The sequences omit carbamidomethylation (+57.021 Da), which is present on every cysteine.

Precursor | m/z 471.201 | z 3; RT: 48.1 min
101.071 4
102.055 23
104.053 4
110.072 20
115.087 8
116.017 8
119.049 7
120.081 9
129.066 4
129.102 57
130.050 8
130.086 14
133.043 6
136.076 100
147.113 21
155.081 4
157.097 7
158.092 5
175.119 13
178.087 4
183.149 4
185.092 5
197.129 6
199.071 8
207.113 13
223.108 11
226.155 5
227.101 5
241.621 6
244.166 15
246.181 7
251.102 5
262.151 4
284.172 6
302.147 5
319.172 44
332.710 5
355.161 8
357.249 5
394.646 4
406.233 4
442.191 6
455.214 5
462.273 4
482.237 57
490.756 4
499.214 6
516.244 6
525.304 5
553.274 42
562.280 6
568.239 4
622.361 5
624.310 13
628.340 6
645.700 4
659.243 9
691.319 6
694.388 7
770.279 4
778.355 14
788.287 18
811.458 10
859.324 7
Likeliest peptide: SPEQGCEAAYGSR
Confidence: 0.99
Runners-up: none close
Modified residues: only the fixed ones
Calculated monoisotopic mass: 1410.5834 Da
Bond coverage: 10 of 12
Protein match: ShKT domain-containing protein (NEMVEDRAFT_v1g240969, A7RVH8)
Species: Nematostella vectensis
Measured neutral mass: 1410.581 Da
Order not shown by the fragments: S1-P2, E3-Q4
Ion assignments: 101.071 immonium Q | 102.055 immonium E | 133.043 immonium C(cam) | 136.076 immonium Y | 157.097 a2 | 158.092 y1-17 | 175.119 y1 | 185.092 b2 | 227.101 int PE | 241.621 y4^2+ | 262.151 y2 | 302.147 y3-17 | 319.172 y3 | 355.161 int PEQ | 442.191 b4 | 482.237 y4 | 499.214 b5 | 553.274 y5 | 624.310 y6 | 659.243 b6 | 770.279 b7-18 | 788.287 b7 | 859.324 b8

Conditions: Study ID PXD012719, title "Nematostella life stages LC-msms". Species of origin: Nematostella vectensis. Proteolytic enzyme: trypsin. Tandem mass spectra were obtained on Q Exactive by means of HCD fragmentation.